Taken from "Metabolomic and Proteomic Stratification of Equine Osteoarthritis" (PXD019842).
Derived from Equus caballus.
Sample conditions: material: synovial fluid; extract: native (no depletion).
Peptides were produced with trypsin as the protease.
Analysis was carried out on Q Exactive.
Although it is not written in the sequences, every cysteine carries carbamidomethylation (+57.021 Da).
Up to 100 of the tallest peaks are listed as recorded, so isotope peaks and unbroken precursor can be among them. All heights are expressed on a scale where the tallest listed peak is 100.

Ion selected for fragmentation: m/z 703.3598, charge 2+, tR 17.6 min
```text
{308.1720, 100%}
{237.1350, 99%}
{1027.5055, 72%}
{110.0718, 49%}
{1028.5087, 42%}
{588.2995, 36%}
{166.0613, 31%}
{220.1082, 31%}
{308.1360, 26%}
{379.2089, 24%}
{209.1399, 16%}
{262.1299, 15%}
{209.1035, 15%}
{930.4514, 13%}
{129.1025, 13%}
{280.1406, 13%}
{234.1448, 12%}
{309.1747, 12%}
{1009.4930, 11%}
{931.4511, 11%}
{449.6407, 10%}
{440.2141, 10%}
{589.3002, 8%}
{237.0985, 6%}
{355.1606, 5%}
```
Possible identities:
1) VHAAPPSGTPAGESK (0.90)
Mass error: +3.8 ppm; Explained intensity: 83%; Protein: 14 kDa phosphohistidine phosphatase (MAMDC4, F6S9L8); Species: Equus caballus; Measured neutral mass: 1404.705 Da; Residues whose order the peaks leave open: V1-H2, P6-T9, P10-E13, S14-K15
Explained peaks: 234.1448 y2, 588.2995 y6, 930.4514 y10, 1027.5055 y11, 237.1350 b2, 308.1720 b3, 379.2089 b4, 129.1025 y1-H2O, 1009.4930 y11-H2O, 209.1399 a2, 209.1035 int HA, 280.1406 int HAA, 355.1606 int PAGE, 440.2141 int PPSGT, 110.0718 immonium H, 309.1747 b3 iso1, 589.3002 y6 iso1, 931.4511 y10 iso1, 1028.5087 y11 iso1